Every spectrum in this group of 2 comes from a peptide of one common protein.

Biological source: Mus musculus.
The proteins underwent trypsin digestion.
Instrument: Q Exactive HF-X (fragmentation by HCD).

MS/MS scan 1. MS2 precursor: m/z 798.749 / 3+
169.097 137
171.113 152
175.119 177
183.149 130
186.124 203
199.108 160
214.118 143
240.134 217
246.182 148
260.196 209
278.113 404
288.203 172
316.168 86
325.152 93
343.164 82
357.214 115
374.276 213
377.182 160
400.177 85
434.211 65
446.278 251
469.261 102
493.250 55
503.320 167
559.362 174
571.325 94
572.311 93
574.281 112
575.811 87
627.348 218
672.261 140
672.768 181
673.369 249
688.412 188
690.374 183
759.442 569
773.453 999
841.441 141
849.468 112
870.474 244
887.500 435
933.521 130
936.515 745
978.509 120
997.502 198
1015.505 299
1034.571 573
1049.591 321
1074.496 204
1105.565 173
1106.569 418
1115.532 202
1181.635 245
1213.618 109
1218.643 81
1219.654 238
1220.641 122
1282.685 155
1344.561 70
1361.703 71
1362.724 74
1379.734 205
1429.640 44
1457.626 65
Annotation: y2 260.196, internal PASS 343.164, b3 357.214, y3 446.278, y4 559.362, b5 572.311, y5 688.412, y11 2+ 690.374, y6 759.442, b8 841.441, y7-NH3 870.474, y7 887.500, b10-H2O 997.502, b10 1015.505, y8 1034.571, y9 1181.635, b12 1213.618, y10 1282.685, y11-NH3 1362.724, y11 1379.734
Best candidate: VKESQTPASSPTFFQAELWIK
Certainty: near certain, 99%
Competing matches: none close

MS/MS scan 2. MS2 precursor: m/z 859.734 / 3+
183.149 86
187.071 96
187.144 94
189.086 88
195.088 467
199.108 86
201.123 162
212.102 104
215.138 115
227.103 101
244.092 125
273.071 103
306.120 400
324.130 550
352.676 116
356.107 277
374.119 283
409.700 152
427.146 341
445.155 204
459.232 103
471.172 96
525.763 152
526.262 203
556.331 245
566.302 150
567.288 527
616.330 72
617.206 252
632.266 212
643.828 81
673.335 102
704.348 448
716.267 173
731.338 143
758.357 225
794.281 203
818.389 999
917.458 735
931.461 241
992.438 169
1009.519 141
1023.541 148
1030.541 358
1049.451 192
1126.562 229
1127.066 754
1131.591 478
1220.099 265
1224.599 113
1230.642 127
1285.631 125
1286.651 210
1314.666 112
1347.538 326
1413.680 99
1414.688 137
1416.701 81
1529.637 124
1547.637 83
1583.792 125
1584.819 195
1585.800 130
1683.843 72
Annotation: internal AD 187.071, internal TL-CO 187.144, internal ST 189.086, internal HG 195.088, internal VT 201.123, internal TL 215.138, internal ADG 244.092, b2 273.071, y6 2+ 352.676, b3-H2O 356.107, b3 374.119, y7 2+ 409.700, b4-H2O 427.146, b4 445.155, y8 2+ 459.232, y10 2+ 566.302, y5 567.288, b6 617.206, y6 704.348, b7 716.267, y7 818.389, y8 917.458, y17 2+ 931.461, y19 2+ 1009.519, y9 1030.541, y10 1131.591, y11 1230.642, b13 1347.538, y13 1416.701, b15-H2O 1529.637, b15 1547.637
Best candidate: (ac)-DDTADGVKMDAGEVTLVNHGSTFR
Certainty: near certain, 99%
Competing matches: none close

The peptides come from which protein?
Sentrin-specific protease 1 (Senp1, P59110).

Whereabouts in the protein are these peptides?
DDTADGVKMDAGEVTLVNHGSTFR (2-25), VKESQTPASSPTFFQAELWIK (319-339).

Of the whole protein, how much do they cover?
7% of the sequence (45 out of 640 residues).